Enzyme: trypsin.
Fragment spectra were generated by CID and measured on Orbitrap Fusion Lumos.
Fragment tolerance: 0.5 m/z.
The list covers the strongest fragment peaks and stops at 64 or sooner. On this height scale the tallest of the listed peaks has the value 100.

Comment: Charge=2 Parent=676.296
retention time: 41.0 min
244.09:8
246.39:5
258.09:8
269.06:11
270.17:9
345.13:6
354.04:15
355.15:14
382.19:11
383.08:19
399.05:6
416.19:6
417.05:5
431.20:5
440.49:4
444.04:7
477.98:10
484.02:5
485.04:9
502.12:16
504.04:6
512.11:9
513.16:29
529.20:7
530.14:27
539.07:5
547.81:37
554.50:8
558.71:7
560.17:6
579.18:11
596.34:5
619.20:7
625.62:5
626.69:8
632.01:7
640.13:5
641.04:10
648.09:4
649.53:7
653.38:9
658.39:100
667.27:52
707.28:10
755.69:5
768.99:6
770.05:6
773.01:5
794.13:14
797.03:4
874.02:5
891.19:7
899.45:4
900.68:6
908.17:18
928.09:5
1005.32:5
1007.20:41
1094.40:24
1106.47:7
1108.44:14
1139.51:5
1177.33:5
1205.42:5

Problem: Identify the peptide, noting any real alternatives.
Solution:
1) AWWNSQTGMDR, probability 0.99

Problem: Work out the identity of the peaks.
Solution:
mz,ion
667.27,precursor-18^2
547.81,y9^2
530.14,a4
1094.40,y9
354.04,y6^2
579.18,y5
641.04,y10^2
707.28,y6
258.09,b2
444.04,b3
416.19,a3
1177.33,b10

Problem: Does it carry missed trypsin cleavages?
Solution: No missed cleavages.

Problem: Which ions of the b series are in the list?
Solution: b2, b3 and b10.

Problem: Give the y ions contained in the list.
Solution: y5, y6, y9 and y10.